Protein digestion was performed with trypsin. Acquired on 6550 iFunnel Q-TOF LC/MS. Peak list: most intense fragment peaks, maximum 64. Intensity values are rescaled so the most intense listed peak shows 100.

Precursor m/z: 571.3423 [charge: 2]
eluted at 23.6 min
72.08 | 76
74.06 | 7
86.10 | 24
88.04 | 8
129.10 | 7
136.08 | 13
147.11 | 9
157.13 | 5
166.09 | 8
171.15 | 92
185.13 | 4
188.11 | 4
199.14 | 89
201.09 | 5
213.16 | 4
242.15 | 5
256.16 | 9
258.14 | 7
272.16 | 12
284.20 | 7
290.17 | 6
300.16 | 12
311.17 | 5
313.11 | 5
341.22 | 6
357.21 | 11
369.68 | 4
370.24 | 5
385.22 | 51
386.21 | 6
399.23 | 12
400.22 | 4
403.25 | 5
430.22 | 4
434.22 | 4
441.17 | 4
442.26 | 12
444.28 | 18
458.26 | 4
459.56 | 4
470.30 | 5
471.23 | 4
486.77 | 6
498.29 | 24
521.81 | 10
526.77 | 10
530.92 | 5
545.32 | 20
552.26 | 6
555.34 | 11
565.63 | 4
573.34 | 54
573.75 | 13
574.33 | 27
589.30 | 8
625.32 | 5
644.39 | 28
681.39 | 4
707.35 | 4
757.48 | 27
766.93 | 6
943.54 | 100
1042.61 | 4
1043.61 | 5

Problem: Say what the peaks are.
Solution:
| m/z | ion |
|---|---|
| 147.11 | y1 +K |
| 444.28 | y4 +PSI |
| 545.32 | y5 +T |
| 644.39 | y6 +V |
| 757.48 | y7 +I |
| 943.54 | y9 +GE |
| 1042.61 | y10 +V |
| 521.81 | y10^2 |
| 199.14 | b2 +VV |
| 256.16 | b3 +G |
| 498.29 | b5 +EI |
| 129.10 | y1-H2O |
| 370.24 | y7-H2O^2 |
| 171.15 | a2 |
| 470.30 | a5 |
| 300.16 | internal GEI |
| 399.23 | internal VGEI |
| 72.08 | V immonium |
| 74.06 | T immonium |
| 86.10 | L/I immonium |
| 1043.61 | y10 13C |

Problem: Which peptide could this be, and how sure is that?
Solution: VVGEIVTPSIK [99%]

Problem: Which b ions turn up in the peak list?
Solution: b2, b3 and b5.

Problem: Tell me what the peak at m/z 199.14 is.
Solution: The peak at m/z 199.14 is the ion b2, which here means the first 2 residues (VV), charge 1+.